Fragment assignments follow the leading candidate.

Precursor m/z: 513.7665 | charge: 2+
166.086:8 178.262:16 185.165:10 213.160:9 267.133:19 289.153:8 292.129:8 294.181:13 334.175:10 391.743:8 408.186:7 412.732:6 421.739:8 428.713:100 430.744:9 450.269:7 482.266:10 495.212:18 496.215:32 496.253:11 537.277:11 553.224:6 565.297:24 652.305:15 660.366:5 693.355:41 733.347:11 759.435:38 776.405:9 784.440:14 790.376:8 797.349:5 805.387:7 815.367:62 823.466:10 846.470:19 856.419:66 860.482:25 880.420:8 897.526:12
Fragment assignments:
- y2 +FK, 294.181
- y4 +GV, 450.269
- y5 +D, 565.297
- y6 +Q, 693.355
- y7 +Y, 856.419
- y7++, 428.713
- b3 +GLY, 334.175
- b7, 733.347
- b8 +F, 880.420
Likeliest peptide: GLYQDGVFK (confidence 99%)
Share of listed intensity explained: 39%
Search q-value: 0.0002
Protein: AKT-interacting protein (AKTIP, Q9H8T0)
Species: Homo sapiens
Observed mass: 1025.518 Da

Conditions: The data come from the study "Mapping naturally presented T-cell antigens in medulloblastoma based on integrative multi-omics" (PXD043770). Sampled organism(s): Homo sapiens. There was no protease digestion in this experiment. Spectra were acquired by CID fragmentation; the instrument was Orbitrap Fusion Lumos.